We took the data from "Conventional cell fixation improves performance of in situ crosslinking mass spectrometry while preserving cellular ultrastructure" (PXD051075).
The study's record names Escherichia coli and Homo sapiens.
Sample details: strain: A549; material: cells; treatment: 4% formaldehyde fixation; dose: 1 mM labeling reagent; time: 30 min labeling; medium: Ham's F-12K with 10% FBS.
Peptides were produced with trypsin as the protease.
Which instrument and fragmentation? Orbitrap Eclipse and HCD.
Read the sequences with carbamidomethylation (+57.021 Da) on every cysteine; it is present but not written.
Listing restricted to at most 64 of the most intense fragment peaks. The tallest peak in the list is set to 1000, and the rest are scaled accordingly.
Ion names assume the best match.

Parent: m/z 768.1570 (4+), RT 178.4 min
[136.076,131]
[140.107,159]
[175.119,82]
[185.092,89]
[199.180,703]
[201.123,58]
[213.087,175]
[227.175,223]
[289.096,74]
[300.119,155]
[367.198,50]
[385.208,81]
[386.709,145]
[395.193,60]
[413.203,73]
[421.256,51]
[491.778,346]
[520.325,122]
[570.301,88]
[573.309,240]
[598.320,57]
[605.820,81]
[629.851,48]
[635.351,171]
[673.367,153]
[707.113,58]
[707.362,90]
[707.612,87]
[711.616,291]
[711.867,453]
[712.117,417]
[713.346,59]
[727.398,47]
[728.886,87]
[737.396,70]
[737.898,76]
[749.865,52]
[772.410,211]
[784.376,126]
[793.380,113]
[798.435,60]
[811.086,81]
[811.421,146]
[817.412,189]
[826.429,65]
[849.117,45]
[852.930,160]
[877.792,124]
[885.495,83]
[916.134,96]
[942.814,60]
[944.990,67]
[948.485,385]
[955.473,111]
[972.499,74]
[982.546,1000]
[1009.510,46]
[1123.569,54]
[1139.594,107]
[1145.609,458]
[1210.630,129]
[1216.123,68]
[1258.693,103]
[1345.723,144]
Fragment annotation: 175.119 [y1+] | 421.256 [y3+] | 520.325 [y4+] | 635.351 [y5+] | 772.410 [y6+] | 386.709 [y6++] | 885.495 [y7+] | 982.546 [y8+] | 491.778 [y8++] | 1145.609 [y9+] | 573.309 [y9++] | 1258.693 [y10+] | 629.851 [y10++] | 1345.723 [y11+] | 673.367 [y11++] | 737.396 [y12++] | 817.412 [y13++] | 852.930 [y14++] | 944.990 [y15++] | 1009.510 [y16++] | 1123.569 [y18++] | 1216.123 [y20++] | 811.086 [y20+++] | 877.792 [y22+++] | 916.134 [y23+++] | 948.485 [y24+++] | 711.616 [y24++++] | 227.175 [b2+] | 728.886 [y12-NH3++] | 199.180 [a2+] | 185.092 [int. PD-CO] | 201.123 [int. SI] | 213.087 [int. PD] | 289.096 [int. CQ] | 300.119 [int. PDS] | 367.198 [int. EK[Propionyl]A-H2O] | 385.208 [int. EK[Propionyl]A] | 413.203 [int. IPDS] | 598.320 [int. PDSIGK] | 136.076 [imm Y] | 711.867 [y24++++ iso1] | 712.117 [y24++++ iso2] | 737.898 [y12++ iso1] | 811.421 [y20+++ iso1]
Leading candidate: LIPDSIGKDIEK[Propionyl]ACQSIYPLHDVFVR (90%)
PTMs: propionylation on K12 | Chemical formula: C139H221N35O41S | Calculated monoisotopic mass: 3068.6005 Da | Mass error: -0.5 ppm | Matched intensity: 83% | Bond coverage: 20 of 25 | Protein match: Small ribosomal subunit protein eS1 (RPS3A, P61247) | Location: 188-213 | Taxon: Homo sapiens | Order not fixed by the main ion series: S5-I6, G7-K8, D9-I10, F24-V25